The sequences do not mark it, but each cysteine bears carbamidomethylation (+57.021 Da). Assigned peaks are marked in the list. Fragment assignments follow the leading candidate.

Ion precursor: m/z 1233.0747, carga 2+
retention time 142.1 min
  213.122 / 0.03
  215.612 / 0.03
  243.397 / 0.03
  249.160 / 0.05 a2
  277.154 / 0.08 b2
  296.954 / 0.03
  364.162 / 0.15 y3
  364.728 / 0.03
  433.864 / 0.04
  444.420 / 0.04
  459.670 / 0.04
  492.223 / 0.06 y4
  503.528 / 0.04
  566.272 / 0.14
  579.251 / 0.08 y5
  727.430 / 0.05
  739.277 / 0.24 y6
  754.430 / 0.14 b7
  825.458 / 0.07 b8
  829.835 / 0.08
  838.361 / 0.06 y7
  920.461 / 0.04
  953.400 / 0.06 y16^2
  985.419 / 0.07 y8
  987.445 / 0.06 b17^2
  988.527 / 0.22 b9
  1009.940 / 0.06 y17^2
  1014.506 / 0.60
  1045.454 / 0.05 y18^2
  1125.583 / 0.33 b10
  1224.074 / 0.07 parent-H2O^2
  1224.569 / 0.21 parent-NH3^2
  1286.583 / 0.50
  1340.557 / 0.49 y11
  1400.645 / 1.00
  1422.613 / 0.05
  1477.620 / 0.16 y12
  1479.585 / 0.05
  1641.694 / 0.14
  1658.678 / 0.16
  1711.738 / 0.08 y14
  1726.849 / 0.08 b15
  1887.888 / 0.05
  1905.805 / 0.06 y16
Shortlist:
1. YLVALGHAYHPEEFVCSQCGK (99%)
Mods: only the fixed ones | Elemental formula: C110H161N29O32S2 | Calculated monoisotopic mass: 2464.1304 Da | Precursor error: +1.8 ppm | Backbone bonds with an ion: 14 of 20 | Protein: PDZ and LIM domain protein 7 (PDLIM7, Q9NR12) | Organism: Homo sapiens | Residues the ladder does not order: Y1-L2, G6-H7, P11-E13, C19-K21

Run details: organism=Homo sapiens. Experimental condition: material: peripheral blood mononuclear cell nuclear extract; treatment: none (nuclear proteome); extract: nuclear extract, FASP digest; method: label-free, SAX fractionation; fraction: SAX pH 6. Enzyme: trypsin. Ion dissociation was performed by HCD.